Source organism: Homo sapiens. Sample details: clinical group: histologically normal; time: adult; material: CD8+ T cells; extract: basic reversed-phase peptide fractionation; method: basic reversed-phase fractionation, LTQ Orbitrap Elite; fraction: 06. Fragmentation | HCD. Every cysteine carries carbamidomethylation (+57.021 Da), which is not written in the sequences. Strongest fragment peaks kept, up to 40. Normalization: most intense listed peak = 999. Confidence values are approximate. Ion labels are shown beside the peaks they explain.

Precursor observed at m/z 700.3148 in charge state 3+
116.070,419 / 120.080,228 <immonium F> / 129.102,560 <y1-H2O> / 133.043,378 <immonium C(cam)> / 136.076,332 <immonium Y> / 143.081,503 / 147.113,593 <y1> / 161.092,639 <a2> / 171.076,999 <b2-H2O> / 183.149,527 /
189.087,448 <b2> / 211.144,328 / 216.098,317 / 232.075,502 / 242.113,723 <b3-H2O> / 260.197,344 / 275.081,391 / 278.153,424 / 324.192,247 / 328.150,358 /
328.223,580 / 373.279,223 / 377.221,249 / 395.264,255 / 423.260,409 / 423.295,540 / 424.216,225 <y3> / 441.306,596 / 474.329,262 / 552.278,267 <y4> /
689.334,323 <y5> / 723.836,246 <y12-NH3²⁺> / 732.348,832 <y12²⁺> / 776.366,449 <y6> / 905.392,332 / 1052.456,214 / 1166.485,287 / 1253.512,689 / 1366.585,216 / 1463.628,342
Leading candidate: STACNTPLSNFESHQNYK at M+1, probability 0.80; or STACN(deam)TPLSNFESHQNYK, probability 0.10
Either deamidation, or the instrument picked a heavier isotope.
Species: Homo sapiens
Observed mass: 2097.923 Da (M+1 peak)